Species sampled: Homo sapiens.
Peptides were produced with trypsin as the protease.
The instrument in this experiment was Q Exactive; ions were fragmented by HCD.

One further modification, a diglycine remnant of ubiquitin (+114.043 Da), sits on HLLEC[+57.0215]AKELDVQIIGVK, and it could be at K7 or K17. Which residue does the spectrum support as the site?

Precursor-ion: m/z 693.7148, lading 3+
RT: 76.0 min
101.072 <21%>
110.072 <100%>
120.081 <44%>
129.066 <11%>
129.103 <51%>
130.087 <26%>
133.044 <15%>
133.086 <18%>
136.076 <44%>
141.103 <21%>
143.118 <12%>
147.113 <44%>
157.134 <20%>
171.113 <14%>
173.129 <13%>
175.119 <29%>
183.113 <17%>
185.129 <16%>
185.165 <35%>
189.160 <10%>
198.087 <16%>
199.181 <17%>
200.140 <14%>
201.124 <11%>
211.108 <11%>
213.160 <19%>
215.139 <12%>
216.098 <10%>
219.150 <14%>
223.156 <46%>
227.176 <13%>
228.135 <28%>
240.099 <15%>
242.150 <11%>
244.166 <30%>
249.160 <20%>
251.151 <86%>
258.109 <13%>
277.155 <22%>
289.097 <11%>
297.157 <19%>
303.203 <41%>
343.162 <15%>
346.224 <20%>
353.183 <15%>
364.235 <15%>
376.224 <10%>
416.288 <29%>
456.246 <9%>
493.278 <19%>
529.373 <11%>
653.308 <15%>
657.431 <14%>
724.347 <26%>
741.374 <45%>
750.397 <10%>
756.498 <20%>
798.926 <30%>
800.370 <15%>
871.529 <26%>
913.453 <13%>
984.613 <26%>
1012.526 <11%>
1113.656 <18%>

What is seen for y1 at 147.113, y3 at 303.203 and y4 at 416.288 fits K7 and does not fit K17. Site: K7. Peptide: HLLEC[+57.0215]AK[+114.0429]ELDVQIIGVK.

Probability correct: 99%
Fragment annotation: {"Q immonium": 101.072, "H immonium": 110.072, "y1-H2O": 129.103, "y1-NH3": 130.087, "C(cam) immonium": 133.044, "int. IG-CO": 143.118, "y1": 147.113, "int. IG": 171.113, "int. LL-CO": 199.181, "int. VQ-CO": 200.140, "a2": 223.156, "int. LL": 227.176, "int. VQ": 228.135, "int. QI": 242.150, "b2": 251.151, "y3": 303.203, "int. DVQ": 343.162, "b3-H2O": 346.224, "b3": 364.235, "y4": 416.288, "int. LDVQ": 456.246, "b4": 493.278, "y5": 529.373, "b5": 653.308, "y6": 657.431, "b6": 724.347, "y7": 756.498, "y8": 871.529, "y9": 984.613, "y10": 1113.656}